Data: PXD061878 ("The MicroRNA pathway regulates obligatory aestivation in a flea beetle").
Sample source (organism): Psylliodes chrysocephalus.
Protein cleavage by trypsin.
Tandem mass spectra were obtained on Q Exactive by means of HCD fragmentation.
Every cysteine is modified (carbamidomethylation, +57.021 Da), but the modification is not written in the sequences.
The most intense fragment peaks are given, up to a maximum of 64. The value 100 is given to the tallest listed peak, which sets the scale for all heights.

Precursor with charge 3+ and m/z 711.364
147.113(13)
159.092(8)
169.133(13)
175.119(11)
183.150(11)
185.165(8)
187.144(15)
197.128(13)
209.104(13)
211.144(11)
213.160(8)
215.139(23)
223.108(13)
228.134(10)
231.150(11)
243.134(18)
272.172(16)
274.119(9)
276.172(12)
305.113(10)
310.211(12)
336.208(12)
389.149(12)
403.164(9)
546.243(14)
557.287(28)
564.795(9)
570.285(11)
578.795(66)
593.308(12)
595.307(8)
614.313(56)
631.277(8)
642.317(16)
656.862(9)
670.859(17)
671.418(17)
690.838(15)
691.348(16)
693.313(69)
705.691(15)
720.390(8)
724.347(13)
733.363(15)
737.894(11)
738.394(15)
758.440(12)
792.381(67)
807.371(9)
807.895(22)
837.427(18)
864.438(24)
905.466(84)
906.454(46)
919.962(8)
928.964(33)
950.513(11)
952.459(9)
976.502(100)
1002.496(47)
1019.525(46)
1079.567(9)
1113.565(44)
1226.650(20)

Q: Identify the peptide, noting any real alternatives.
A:
#1 KFEICEVLHALVFNCPR	confident, 99%

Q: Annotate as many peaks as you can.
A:
ion	m/z
y1	175.119
int. VL-CO	185.165
int. HA	209.104
int. VL	213.160
int. EI-CO	215.139
int. EI	243.134
y2	272.172
b2	276.172
int. CEV	389.149
int. EIC	403.164
y4	546.243
y9^2	557.287
b9-NH3^2	570.285
b9^2	578.795
b10^2	614.313
b11^2	670.859
y5	693.313
prec-NH3^3	705.691
b12^2	720.390
y6	792.381
b6	807.371
y13^2	807.895
y14^2	864.438
y7	905.466
y15-H2O^2	919.962
y15^2	928.964
y8	976.502
y16^2	1002.496
b8	1019.525
y9	1113.565
y10	1226.650

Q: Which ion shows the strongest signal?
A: For m/z 976.502, the assignment is y8: the last 8 residues (ALVFNCPR), charge 1+.

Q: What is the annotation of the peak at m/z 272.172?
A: The annotation at m/z 272.172 is y2, which stands for the last 2 residues (PR), charge 1+.

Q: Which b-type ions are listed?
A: b2, b6, b8, b9, b10, b11 and b12.

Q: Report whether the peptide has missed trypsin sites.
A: The chain stayed uncut after K1, which makes 1.